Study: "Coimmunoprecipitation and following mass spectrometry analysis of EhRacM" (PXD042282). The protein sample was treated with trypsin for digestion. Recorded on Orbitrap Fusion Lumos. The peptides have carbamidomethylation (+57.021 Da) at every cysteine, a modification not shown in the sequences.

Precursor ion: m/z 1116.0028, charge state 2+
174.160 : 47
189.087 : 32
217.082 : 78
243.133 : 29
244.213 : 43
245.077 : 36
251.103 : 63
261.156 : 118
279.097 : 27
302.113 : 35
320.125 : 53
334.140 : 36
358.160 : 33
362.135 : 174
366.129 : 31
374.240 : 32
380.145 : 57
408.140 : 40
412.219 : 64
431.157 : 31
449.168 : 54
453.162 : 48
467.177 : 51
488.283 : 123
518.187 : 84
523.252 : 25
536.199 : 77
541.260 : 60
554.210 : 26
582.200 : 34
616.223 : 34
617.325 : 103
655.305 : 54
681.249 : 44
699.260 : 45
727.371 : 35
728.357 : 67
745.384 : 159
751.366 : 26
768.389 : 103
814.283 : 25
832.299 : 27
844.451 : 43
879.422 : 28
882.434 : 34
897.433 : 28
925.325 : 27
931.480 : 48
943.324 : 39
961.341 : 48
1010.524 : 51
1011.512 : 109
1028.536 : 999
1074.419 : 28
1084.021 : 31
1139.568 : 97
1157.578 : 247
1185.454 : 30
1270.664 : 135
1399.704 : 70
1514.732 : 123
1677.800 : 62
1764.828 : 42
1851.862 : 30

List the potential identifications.
DTYSSYDELEPSVQENINK (prob. 99%)

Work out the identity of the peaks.
189.09 is a(2) | 217.08 is b(2) | 243.13 is internal EL | 245.08 is internal DE | 251.10 is internal YS | 261.16 is y(2) | 279.10 is internal YD | 358.16 is internal DEL | 362.14 is b(3)-H2O | 366.13 is internal SYD | 374.24 is y(3) | 380.15 is b(3) | 408.14 is internal YDE | 412.22 is internal PSVQ | 449.17 is b(4)-H2O | 453.16 is internal SSYD | 467.18 is b(4) | 488.28 is y(4) | 536.20 is b(5)-H2O | 541.26 is internal PSVQE | 554.21 is b(5) | 617.33 is y(5) | 655.31 is internal PSVQEN | 699.26 is b(6)-H2O | 727.37 is y(6)-H2O | 728.36 is y(6)-NH3 | 745.38 is y(6) | 814.28 is b(7)-H2O | 832.30 is b(7) | 844.45 is y(7) | 931.48 is y(8) | 943.32 is b(8)-H2O | 961.34 is b(8) | 1010.52 is y(9)-H2O | 1011.51 is y(9)-NH3 | 1028.54 is y(9) | 1074.42 is b(9) | 1139.57 is y(10)-H2O | 1157.58 is y(10) | 1185.45 is b(10)-H2O | 1270.66 is y(11) | 1399.70 is y(12) | 1514.73 is y(13) | 1677.80 is y(14) | 1764.83 is y(15) | 1851.86 is y(16)

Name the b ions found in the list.
b2, b3, b4, b5, b7, b8 and b9.

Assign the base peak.
The ion y(9) gives the peak at m/z 1028.536; it corresponds to the last 9 residues (PSVQENINK), charge 1+.